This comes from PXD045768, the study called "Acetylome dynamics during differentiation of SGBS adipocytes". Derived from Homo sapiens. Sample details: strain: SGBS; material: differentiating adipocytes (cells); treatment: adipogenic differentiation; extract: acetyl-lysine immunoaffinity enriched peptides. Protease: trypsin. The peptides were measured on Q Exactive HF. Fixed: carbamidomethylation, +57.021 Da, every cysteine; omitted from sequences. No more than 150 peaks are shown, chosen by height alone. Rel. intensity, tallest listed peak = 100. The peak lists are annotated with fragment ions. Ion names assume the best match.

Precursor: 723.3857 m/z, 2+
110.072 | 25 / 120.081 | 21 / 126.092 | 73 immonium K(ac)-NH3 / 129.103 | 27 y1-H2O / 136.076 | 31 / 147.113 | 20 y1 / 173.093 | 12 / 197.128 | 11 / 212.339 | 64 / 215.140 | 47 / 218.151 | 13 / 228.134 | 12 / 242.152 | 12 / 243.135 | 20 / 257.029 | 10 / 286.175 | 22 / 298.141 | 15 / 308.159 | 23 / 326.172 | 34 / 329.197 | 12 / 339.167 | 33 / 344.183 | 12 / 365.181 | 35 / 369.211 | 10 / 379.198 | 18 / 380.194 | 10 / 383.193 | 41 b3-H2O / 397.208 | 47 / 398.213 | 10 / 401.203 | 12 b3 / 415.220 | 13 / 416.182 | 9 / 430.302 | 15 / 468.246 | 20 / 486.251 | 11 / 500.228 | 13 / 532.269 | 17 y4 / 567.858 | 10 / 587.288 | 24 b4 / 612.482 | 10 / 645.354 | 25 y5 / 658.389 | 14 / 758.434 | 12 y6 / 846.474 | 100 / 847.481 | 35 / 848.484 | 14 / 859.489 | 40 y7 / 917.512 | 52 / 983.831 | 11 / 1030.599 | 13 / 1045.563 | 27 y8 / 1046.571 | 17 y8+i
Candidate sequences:
1. ETK[Acetyl]WTLLQEQK 99%
Share of listed intensity explained: 27% | Bond coverage: 6 of 10 | Taxon: Homo sapiens | Observed mass: 1444.757 Da | Termini: one end was not made by the enzyme | Residues the ladder does not order: E1-K3, Q8-Q10